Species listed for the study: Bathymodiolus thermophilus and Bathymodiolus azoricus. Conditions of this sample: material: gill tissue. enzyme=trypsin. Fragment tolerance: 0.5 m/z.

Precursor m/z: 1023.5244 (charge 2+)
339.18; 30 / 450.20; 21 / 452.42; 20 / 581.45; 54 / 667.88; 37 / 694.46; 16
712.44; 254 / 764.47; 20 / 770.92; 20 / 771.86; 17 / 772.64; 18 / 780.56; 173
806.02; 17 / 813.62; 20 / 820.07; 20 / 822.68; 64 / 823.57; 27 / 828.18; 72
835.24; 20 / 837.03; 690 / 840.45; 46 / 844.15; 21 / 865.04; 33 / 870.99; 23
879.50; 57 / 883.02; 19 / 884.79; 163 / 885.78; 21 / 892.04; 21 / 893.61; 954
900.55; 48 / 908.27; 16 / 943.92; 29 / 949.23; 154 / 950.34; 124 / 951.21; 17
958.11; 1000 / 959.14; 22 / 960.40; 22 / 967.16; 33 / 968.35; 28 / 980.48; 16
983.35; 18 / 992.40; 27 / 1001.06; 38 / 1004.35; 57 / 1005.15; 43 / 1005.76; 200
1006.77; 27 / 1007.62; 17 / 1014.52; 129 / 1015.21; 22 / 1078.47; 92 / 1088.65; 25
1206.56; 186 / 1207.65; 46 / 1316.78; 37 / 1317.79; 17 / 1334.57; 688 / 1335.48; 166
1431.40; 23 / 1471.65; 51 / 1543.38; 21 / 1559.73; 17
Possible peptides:
1) VFAGAEHTHGAQQPQLLEI (99%)
Formula: C91H140N26O28
Monoisotopic mass: 2045.0330 Da
Bonds covered: 8 of 18
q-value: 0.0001
Neutral mass: 2045.034 Da
Labelled peaks: 712.44 (y_6 or b_7), 780.56 (b_15^2), 840.45 (y_7), 865.04 (y_16^2), 893.61 (b_17^2), 900.55 (y_17^2), 958.11 (b_18^2), 1014.52 (precursor-18^2), 1078.47 (b_11), 1206.56 (b_12), 1207.65 (b_12 isotope), 1334.57 (y_12 or b_13), 1471.65 (y_13), 1559.73 (b_15)